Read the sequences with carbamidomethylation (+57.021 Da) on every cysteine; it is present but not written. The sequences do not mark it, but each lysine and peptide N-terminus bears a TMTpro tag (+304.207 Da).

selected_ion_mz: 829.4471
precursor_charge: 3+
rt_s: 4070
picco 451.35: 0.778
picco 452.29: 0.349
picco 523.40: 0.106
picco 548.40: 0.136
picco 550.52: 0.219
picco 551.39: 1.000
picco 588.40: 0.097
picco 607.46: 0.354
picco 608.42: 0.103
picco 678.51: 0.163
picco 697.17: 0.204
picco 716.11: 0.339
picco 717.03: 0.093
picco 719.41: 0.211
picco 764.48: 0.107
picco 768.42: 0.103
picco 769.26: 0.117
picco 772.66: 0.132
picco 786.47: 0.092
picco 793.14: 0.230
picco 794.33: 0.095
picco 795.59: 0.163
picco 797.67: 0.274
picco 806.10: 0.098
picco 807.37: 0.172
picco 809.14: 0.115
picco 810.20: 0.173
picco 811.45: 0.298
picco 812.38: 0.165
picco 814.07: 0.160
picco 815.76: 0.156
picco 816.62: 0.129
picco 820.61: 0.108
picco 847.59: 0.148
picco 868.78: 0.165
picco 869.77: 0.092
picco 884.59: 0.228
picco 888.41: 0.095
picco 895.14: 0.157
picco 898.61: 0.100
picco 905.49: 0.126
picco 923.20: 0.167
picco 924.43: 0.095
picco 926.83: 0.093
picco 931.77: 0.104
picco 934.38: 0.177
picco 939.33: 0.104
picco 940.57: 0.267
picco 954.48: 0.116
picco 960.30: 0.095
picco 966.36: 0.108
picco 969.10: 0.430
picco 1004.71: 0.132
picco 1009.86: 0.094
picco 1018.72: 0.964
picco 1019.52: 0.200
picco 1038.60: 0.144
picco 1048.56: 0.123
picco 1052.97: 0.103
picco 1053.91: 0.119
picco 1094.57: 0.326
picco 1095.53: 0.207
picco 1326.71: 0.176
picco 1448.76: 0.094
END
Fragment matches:
451.35 y1+
550.52 y2+
607.46 y3+
678.51 y4+
1038.60 y7+
697.17 y11++
820.61 y13++
884.59 y14++
719.41 b4+
847.59 b5+
1094.57 b7+
1448.76 b11+
940.57 b15++
969.10 b16++
1018.72 b17++
716.11 b11-H2O++
608.42 y3+ iso1
1095.53 b7+ iso1
Candidate peptides:
* DSLVQSCPGSLSLCAGVK | 0.99
Modified residues: only the fixed ones | Monoisotopic mass: 2485.3166 Da | Error: +1.2 ppm | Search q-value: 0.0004 | Measured neutral mass: 2485.319 Da

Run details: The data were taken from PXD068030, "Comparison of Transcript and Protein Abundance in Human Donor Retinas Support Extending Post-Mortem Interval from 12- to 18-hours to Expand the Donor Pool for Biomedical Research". The analysed material came from Homo sapiens. Sample details: material: retina (macular punch inferior to fovea); mixed in multiplex: post-mortem interval 12 h and 18 h, 7 donors; fraction: high pH fraction 28% acetonitrile. Enzymatic digestion was performed using trypsin. The fragmentation method was CID, and the measurements were made on Orbitrap Eclipse. Low-resolution MS/MS; allow 0.5 m/z on fragment masses.